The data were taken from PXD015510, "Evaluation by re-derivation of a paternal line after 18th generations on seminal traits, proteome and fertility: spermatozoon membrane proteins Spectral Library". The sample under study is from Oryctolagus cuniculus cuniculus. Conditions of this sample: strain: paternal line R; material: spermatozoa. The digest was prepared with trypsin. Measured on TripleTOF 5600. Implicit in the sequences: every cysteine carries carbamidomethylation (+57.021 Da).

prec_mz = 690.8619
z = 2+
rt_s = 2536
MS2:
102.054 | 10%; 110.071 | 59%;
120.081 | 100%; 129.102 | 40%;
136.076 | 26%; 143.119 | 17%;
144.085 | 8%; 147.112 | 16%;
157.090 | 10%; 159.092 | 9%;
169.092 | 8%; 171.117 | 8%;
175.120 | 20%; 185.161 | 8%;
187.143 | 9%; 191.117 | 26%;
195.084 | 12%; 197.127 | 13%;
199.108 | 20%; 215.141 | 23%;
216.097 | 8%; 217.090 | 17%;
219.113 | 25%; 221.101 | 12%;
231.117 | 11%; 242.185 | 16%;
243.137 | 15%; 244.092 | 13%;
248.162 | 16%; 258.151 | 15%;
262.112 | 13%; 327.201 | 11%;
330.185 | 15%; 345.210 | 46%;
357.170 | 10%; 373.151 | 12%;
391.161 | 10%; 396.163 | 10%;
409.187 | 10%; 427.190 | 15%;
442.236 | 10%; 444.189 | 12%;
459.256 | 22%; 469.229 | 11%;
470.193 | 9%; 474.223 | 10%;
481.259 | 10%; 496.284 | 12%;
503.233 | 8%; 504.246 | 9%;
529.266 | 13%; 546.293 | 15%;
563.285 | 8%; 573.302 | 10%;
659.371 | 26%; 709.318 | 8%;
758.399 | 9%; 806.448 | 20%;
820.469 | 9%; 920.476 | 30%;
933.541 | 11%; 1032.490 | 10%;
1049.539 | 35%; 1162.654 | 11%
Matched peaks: 120.081 -> imm. F; 345.210 -> y3; 129.102 -> y1-H2O; 1049.539 -> y9; 920.476 -> y8; 659.371 -> y6; 191.117 -> a2; 219.113 -> b2; 459.256 -> y4; 199.108 -> internal PT; 806.448 -> y7; 248.162 -> y2; 147.112 -> y1; 546.293 -> y5; 330.185 -> y6++; 244.092 -> internal EN; 529.266 -> y5-NH3; 373.151 -> internal ENF-H2O; 327.201 -> y3-H2O; 573.302 -> y10-NH3++; 391.161 -> internal ENF; 1032.490 -> y9-NH3; 442.236 -> y4-NH3; 102.054 -> imm. E; 504.246 -> internal IENF; 216.097 -> internal EN-CO
Assignment: FAIENFLSNPTK, 0.99
Calculated mass: 1379.7085 Da | Precursor mass error: +0.5 ppm | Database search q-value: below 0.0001 | Protein's organism: Oryctolagus cuniculus | Observed mass: 1379.709 Da | Order taken from the database: F1-A2